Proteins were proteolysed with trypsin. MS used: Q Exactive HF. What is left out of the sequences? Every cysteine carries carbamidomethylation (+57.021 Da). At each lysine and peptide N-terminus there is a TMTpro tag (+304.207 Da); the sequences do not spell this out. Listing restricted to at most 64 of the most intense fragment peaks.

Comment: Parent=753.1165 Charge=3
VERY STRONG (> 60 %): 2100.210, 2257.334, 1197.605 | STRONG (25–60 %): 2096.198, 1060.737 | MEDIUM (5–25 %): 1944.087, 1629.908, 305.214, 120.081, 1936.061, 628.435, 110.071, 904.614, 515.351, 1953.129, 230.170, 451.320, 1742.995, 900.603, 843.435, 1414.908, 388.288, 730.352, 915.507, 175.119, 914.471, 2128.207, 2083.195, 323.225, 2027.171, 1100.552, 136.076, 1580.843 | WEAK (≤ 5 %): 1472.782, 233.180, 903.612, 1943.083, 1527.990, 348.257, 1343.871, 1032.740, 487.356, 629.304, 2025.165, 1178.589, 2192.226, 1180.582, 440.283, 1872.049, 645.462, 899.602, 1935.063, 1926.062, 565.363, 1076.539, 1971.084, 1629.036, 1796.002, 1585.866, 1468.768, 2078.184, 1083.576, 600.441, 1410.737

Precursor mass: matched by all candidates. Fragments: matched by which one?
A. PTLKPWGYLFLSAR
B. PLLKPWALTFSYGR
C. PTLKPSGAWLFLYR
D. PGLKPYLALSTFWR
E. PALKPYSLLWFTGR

Candidate B. Matched b and y ions by option: 2 for A, 16 for B, 2 for C, 2 for D and 2 for E.

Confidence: 99%
Assigned peaks: imm F at 120.081, imm Y at 136.076, y1+ at 175.119, cleaved tag at 305.214, a2+ at 487.356, b2+ at 515.351, a3+ at 600.441, b3+ at 628.435, y5+ at 629.304, y6+ at 730.352, y7+ at 843.435, y8+ at 914.471, a4+ at 1032.740, b4+ at 1060.737, y9+ at 1100.552, y10-NH3+ at 1180.582, y10+ at 1197.605, b6+ at 1343.871, b7+ at 1414.908, b8+ at 1527.990, b9+ at 1629.036, y11+ at 1629.908, y12+ at 1742.995, precursor+ at 2257.334